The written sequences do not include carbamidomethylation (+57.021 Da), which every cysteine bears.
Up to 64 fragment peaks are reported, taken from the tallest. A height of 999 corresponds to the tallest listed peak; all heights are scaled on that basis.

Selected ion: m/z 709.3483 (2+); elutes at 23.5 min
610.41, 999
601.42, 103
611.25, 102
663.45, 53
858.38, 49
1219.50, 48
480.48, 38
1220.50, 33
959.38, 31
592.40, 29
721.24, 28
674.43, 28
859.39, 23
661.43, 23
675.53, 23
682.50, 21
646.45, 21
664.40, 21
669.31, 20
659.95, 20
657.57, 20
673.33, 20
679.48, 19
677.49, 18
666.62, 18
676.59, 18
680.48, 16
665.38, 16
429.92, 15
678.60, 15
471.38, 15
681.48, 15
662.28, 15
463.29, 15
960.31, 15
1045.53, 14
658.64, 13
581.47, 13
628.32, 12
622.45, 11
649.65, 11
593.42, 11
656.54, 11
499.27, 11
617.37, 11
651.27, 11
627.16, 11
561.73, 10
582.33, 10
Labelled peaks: {"592.40": "y4", "721.24": "y5 +E", "858.38": "y6 +H", "959.38": "y7 +T", "1219.50": "y9 +PY", "610.41": "y9(2+)", "601.42": "y9-H2O(2+)", "669.31": "a6", "593.42": "y4 isotope", "859.39": "y6 isotope", "960.31": "y7 isotope", "1220.50": "y9 isotope"}
Top hit: VVPYTHEECKR
How sure: 0.99
PTMs: only the fixed ones
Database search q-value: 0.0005
Protein: Gim5A protein (TCDM_00118, V5BTC6)
Protein positions: 165-175
Species: Trypanosoma cruzi
Order not fixed by the main ion series: P3-Y4, E8-R11

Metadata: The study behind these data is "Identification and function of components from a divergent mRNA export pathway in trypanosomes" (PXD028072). The sample was sourced from Trypanosoma cruzi Dm28c. Conditions of this sample: strain: Dm28c; genotype: wild type. Enzymatic digestion was performed using trypsin. The instrument used was LTQ Orbitrap XL ETD. Expect fragment mass errors of up to 0.5 m/z.